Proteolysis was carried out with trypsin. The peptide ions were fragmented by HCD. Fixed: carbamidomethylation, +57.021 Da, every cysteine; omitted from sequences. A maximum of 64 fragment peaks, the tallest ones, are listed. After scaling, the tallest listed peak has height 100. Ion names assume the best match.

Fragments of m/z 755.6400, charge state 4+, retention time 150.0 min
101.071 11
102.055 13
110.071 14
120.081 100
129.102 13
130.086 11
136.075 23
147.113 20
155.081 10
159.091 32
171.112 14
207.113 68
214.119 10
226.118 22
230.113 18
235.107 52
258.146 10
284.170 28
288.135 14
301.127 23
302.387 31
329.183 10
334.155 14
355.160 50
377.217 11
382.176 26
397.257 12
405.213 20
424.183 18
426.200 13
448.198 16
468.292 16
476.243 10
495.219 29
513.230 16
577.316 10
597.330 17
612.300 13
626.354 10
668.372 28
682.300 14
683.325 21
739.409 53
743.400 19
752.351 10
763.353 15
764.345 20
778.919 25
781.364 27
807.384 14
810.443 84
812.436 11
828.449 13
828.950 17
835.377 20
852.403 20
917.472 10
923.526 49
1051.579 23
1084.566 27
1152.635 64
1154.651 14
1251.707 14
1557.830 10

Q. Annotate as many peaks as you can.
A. 147.11 y1, 284.17 y2, 397.26 y3, 468.29 y4, 597.33 y5, 668.37 y6, 739.41 y7, 810.44 y8, 923.53 y9, 1051.58 y10, 1152.64 y11, 1251.71 y12, 626.35 y12++, 743.40 y14++, 778.92 y15++, 828.45 y16++, 1084.57 y22++, 235.11 b2, 382.18 b3, 682.30 b5, 781.36 b6, 852.40 b7, 129.10 y1-H2O, 130.09 y1-NH3, 763.35 b6-H2O, 764.35 b6-NH3, 835.38 b7-NH3, 207.11 a2, 155.08 internal PG, 171.11 internal VA, 214.12 internal NV, 226.12 internal APG, 230.11 internal TQ, 258.15 internal SAV, 301.13 internal WN, 329.18 internal VTQ, 334.16 internal FW, 355.16 internal PGAE, 405.21 internal VASF, 448.20 internal FWN, 476.24 internal FVTQ, 513.23 internal PGAESA, 101.07 imm. Q, 102.06 imm. E, 110.07 imm. H, 120.08 imm. F, 159.09 imm. W, 828.95 y16++ 13C

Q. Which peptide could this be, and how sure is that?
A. SFFWNVAPGAESAVASFVTQLAAAEALHK 99%

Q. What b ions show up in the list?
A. b2, b3, b5, b6 and b7.

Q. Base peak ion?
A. m/z 120.081 is labelled imm. F, which refers to the immonium ion of phenylalanine.

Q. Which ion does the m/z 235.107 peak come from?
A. m/z: 235.107 | Ion: b2 | Description: the first 2 residues (SF), charge 1+